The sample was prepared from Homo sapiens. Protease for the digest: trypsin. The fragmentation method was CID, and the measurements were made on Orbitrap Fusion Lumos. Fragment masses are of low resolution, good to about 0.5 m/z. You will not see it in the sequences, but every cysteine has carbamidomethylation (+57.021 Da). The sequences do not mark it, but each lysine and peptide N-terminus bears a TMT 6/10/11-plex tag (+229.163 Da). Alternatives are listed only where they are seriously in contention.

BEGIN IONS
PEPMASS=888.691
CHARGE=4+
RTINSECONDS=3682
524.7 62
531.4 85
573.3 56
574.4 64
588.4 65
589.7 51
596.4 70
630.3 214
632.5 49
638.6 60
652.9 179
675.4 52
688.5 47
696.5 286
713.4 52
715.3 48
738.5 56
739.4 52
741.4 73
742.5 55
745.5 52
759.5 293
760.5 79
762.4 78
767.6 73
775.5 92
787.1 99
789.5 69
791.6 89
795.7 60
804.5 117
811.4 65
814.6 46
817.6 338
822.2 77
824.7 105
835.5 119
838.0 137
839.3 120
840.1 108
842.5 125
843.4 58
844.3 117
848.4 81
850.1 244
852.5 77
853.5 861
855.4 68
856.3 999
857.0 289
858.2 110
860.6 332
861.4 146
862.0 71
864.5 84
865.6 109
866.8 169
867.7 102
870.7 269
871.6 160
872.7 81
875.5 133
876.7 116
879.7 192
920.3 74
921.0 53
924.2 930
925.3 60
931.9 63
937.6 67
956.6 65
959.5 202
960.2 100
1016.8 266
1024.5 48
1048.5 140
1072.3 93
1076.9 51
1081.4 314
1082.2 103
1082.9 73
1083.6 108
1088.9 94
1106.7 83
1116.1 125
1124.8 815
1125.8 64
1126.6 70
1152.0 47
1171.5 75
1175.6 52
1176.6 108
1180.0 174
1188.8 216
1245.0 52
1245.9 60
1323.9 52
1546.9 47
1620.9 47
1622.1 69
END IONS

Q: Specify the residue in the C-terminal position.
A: Arginine (R)

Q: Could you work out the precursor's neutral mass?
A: Take the m/z, subtract 1.00728, multiply what remains by 4, and you get 3550.735 Da.

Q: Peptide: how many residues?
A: It has 31 residues.

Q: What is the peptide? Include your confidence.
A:
* ATEVEECQQSENAPAAGSGHLTVGQQQQVLR [99%]

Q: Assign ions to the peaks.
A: 531.4 b3+, 630.3 b4+, 741.4 b5-H2O+, 759.5 b5+, 760.5 b5+ isotope, 804.5 y15++, 853.5 b13++, 860.6 a6+, 875.5 y17++, 924.2 y18++, 937.6 b15++, 956.6 y8+, 959.5 y19++, 1016.8 y20++, 1048.5 b7+, 1072.3 y21-H2O++, 1081.4 y21++, 1124.8 y22++, 1176.6 b8+, 1188.8 y23++

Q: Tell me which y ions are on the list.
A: y8, y15, y17, y18, y19, y20, y21, y22 and y23.